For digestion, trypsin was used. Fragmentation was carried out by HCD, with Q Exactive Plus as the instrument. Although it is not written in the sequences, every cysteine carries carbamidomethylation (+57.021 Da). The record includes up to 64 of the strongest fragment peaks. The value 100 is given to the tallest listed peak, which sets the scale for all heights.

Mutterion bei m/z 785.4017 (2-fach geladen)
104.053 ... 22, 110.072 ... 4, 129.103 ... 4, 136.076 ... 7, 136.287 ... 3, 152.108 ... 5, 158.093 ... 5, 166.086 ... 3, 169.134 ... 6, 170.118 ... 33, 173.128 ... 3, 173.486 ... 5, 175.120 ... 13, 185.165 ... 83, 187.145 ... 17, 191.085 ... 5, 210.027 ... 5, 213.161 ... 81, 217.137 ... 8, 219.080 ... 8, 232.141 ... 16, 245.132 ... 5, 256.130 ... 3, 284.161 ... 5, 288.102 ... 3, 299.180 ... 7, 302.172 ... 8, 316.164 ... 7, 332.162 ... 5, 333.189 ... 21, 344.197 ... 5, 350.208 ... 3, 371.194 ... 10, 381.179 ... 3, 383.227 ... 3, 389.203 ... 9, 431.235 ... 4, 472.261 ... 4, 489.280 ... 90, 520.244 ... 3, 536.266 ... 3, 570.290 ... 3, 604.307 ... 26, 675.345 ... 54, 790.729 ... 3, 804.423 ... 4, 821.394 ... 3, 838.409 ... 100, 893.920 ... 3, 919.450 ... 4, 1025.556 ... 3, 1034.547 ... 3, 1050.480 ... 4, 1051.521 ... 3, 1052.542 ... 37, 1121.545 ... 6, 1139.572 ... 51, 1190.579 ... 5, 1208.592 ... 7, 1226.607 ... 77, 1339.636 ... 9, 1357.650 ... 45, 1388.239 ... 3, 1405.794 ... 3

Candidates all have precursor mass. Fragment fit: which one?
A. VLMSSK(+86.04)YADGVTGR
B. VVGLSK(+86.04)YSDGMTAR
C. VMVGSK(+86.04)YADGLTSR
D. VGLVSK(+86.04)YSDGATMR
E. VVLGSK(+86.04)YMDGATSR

Answer: A

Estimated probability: 0.90
Identified fragments: y1+ (175.120) | y2+ (232.141) | y3+ (333.189) | y5+ (489.280) | y6+ (604.307) | y7+ (675.345) | y8+ (838.409) | y9+ (1052.542) | y10+ (1139.572) | y10++ (570.290) | y11+ (1226.607) | y12+ (1357.650) | b2+ (213.161) | b4+ (431.235) | y1-NH3+ (158.093) | y3-NH3+ (316.164) | y11-H2O+ (1208.592) | y12-H2O+ (1339.636) | a2+ (185.165) | int(MS-CO) (191.085) | int(LM-CO) (217.137) | int(MS) (219.080) | int(LM) (245.132) | int(SK(+86.04)-H2O) (284.161) | int(SK(+86.04)) (302.172) | int(SSK(+86.04)-H2O) (371.194) | int(SSK(+86.04)) (389.203) | int(MSSK(+86.04)) (520.244) | immonium M (104.053) | immonium Y (136.076)